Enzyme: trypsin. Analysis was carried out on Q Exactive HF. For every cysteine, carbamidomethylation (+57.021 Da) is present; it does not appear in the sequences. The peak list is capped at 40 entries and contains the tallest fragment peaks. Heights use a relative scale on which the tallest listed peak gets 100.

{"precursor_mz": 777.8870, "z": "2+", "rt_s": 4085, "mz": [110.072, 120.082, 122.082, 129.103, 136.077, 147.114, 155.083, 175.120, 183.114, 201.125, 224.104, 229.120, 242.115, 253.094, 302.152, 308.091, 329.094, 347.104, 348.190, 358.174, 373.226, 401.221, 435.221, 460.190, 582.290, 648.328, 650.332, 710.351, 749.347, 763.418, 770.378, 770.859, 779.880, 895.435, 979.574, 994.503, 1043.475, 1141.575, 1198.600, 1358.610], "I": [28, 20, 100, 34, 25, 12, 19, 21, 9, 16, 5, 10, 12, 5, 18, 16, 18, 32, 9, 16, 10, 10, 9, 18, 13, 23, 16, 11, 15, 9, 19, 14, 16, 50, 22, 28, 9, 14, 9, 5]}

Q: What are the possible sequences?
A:
- ATSPGFVGQQFSSGGK: 99%

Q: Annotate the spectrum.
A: 147.114 is y1, 348.190 is y4, 435.221 is y5, 582.290 is y6, 710.351 is y7, 895.435 is y9, 994.503 is y10, 1141.575 is y11, 1198.600 is y12, 648.328 is y13++, 129.103 is y1-H2O, 155.083 is b2-H2O, 242.115 is b3-H2O, 302.152 is PGF internal, 401.221 is PGFV internal, 120.082 is immonium F

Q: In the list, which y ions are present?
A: y1, y4, y5, y6, y7, y9, y10, y11, y12 and y13.

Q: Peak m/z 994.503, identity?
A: m/z 994.503 corresponds to y10, i.e. the last 10 residues (VGQQFSSGGK), charge 1+.

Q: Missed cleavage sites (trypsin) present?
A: Zero.